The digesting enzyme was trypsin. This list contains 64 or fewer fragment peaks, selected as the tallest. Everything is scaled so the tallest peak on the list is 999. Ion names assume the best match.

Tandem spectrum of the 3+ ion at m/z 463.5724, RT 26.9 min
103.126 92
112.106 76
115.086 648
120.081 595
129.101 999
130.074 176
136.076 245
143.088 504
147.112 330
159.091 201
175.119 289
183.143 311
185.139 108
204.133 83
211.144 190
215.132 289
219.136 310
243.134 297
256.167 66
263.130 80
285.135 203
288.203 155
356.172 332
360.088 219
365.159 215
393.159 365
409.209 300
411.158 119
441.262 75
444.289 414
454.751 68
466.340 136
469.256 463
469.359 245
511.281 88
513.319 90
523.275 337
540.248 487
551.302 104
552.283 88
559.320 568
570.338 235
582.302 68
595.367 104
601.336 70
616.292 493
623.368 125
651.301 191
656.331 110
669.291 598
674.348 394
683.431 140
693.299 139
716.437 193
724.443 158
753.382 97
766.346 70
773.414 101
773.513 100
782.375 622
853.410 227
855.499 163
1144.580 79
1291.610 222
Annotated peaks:
m/z 175.119: y1 +R
m/z 288.203: y2 +L
m/z 444.289: y4 +GV
m/z 559.320: y5 +N(deam)
m/z 674.348: y6 +D
m/z 773.414: y7 +V
m/z 285.135: b2 +FH
m/z 356.172: b3 +A
m/z 469.256: b4 +I
m/z 616.292: b5 +M(ox)
m/z 656.331: y6-H2O
m/z 441.262: a4
m/z 120.081: F immonium
Peptide candidates:
* FHAIM(ox)VDN(deam)GVLR, 99%
Molecular formula: C61H97N17O18S | Monoisotopic mass: 1387.6918 Da | Mass error: +2.6 ppm | Bonds covered: 9 of 11 | Measured neutral mass: 1387.695 Da | Order taken from the database: F1-H2, G9-V10